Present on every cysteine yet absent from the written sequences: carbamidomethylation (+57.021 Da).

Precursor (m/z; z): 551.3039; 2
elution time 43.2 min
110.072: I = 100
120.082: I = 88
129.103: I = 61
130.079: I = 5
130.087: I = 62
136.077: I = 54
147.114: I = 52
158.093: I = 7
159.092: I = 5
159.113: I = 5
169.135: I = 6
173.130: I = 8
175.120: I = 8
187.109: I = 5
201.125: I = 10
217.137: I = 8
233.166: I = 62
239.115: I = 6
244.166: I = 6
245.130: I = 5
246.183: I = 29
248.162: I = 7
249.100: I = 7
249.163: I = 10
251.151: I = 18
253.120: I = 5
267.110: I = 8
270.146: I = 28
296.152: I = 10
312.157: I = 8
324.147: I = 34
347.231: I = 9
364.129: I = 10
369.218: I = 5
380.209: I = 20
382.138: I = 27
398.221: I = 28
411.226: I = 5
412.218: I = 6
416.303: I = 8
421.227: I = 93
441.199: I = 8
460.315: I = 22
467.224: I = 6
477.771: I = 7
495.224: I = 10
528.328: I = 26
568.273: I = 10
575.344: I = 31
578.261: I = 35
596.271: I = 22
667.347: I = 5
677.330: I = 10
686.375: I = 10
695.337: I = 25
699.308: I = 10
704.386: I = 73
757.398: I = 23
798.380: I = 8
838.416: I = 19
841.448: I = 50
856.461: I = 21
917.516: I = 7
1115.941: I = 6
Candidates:
1) FLHEDLTVK (99%)
Chemical formula: C51H80N12O15 | Bond coverage: 8 of 8 | From protein: Serine/threonine-protein kinase B-raf (BRAF, P15056) | Protein's organism: Homo sapiens
Fragment assignments: {"imm H": 110.072, "imm F": 120.082, "y1-H2O": 129.103, "y1-NH3": 130.087, "y1": 147.114, "int(TV-CO)": 173.130, "int(TV)": 201.125, "a2": 233.166, "int(HE-CO)": 239.115, "y2": 246.183, "int(HE-H2O)": 249.100, "int(LH)": 251.151, "int(HE)": 267.110, "y3": 347.231, "int(HED-H2O)": 364.129, "b3-H2O": 380.209, "int(HED)": 382.138, "b3": 398.221, "y7-H2O^2+": 412.218, "y7^2+": 421.227, "y4": 460.315, "y8^2+": 477.771, "int(LHED)": 495.224, "y5": 575.344, "y6-H2O": 686.375, "y6": 704.386, "b7-H2O": 838.416, "y7": 841.448}

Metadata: The origin of the sample is Homo sapiens. Which fragmentation method? HCD.